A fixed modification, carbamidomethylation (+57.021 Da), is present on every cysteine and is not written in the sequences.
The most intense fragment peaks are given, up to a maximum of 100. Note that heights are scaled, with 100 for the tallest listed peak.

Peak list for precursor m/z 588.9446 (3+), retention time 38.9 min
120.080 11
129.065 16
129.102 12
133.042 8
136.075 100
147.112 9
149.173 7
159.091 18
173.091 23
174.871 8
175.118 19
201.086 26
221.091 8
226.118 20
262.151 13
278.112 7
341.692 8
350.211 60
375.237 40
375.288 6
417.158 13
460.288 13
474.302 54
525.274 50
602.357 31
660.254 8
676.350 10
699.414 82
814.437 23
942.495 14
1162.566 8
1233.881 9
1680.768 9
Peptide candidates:
* AETDWGYGADPQVISR (firm)
Modifications: none; Elemental formula: C77H113N21O27; Calculated mass: 1763.8115 Da; Share of listed intensity explained: 80%; Bonds covered: 12 of 15; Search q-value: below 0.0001; Protein's organism: Caenorhabditis elegans; Measured neutral mass: 1763.812 Da; Residues the ladder does not order: A1-E2, T3-D4, G8-A9
Assignments: 129.065 [int GA] | 136.075 [imm. Y] | 159.091 [imm. W] | 173.091 [a2] | 175.118 [y1] | 201.086 [b2] | 221.091 [int GY] | 226.118 [int PQ] | 262.151 [y2] | 278.112 [int GYG] | 341.692 [y6-NH3²⁺] | 350.211 [y6²⁺] | 375.237 [y3] | 417.158 [b4] | 474.302 [y4] | 602.357 [y5] | 660.254 [b6] | 699.414 [y6] | 814.437 [y7] | 942.495 [y9] | 1162.566 [y11]

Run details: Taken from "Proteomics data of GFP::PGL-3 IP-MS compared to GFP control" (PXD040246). The analysed material came from Caenorhabditis elegans. Experimental condition: material: embryos; treatment: heat stress (26 °C); extract: GFP-Trap immunoprecipitation. Cleavage enzyme: trypsin. Setup: Orbitrap Exploris 480, HCD.